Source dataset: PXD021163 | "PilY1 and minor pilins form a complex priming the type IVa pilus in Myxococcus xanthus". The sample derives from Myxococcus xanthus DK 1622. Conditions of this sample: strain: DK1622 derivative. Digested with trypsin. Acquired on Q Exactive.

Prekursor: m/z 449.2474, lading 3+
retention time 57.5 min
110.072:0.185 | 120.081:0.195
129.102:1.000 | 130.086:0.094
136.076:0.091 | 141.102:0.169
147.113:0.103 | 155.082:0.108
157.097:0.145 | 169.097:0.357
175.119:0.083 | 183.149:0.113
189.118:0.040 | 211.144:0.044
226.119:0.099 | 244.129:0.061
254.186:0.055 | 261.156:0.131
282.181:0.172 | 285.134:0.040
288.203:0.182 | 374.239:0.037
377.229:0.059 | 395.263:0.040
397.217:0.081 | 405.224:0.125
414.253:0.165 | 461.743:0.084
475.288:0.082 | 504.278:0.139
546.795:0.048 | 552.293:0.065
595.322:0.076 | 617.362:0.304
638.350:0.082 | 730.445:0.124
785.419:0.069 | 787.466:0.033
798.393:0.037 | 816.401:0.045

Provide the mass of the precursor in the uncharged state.
Applying (m/z − 1.00728) × 3 yields 1344.720 Da.

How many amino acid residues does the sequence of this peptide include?
12 residues in total.

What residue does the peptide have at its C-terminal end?
K (lysine).

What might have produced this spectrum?
GVPGIHFYTLNK - 99%

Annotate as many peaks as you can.
imm. H	110.072
imm. F	120.081
a2	129.102
y1-NH3	130.086
imm. Y	136.076
y1	147.113
int(PG)	155.082
b2	157.097
y2-NH3	244.129
y2	261.156
int(HF)	285.134
y3	374.239
y10(3+)	397.217
int(PGIH)	405.224
y7(2+)	461.743
y4	475.288
y9(2+)	546.795
int(PGIHF)	552.293
y10(2+)	595.322
y5	638.350
y6	785.419